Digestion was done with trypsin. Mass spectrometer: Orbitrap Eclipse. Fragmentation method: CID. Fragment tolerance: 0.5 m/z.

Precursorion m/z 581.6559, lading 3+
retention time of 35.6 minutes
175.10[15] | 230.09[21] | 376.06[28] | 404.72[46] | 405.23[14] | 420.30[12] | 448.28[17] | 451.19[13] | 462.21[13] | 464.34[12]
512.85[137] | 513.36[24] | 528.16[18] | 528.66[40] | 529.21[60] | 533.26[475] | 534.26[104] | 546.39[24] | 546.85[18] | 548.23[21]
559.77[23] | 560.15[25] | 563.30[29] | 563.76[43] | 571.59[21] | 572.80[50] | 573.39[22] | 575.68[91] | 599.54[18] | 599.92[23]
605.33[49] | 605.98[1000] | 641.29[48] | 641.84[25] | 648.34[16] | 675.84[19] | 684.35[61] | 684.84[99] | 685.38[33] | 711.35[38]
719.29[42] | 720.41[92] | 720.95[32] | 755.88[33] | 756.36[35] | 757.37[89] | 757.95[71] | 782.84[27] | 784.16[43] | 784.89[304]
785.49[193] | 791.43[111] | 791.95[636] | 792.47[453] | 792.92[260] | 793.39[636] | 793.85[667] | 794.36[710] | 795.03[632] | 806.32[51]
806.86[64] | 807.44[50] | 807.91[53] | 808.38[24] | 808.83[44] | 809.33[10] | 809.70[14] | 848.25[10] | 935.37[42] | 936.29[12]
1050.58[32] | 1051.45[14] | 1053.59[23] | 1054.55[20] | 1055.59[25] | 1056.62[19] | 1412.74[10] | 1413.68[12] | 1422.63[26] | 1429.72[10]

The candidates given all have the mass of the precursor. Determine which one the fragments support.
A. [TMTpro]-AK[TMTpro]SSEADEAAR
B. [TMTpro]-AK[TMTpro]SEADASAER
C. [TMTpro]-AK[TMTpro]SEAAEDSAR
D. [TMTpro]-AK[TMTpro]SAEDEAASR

The answer is B. The b and y ions that match come to 9 for A, 19 for B, 13 for C and 13 for D.

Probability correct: 0.99
Assigned peaks: [(533.26, "y(5)"), (648.34, "y(6)"), (719.29, "y(7)"), (935.37, "y(9)"), (684.35, "y(10)++"), (376.06, "b(1)"), (512.85, "b(4)++"), (605.98, "b(6)++"), (641.29, "b(7)++"), (720.41, "b(9)++"), (784.89, "b(10)++"), (791.43, "b(2)-NH3"), (575.68, "precursor-H2O+++"), (534.26, "y(5) iso1"), (936.29, "y(9) iso1")]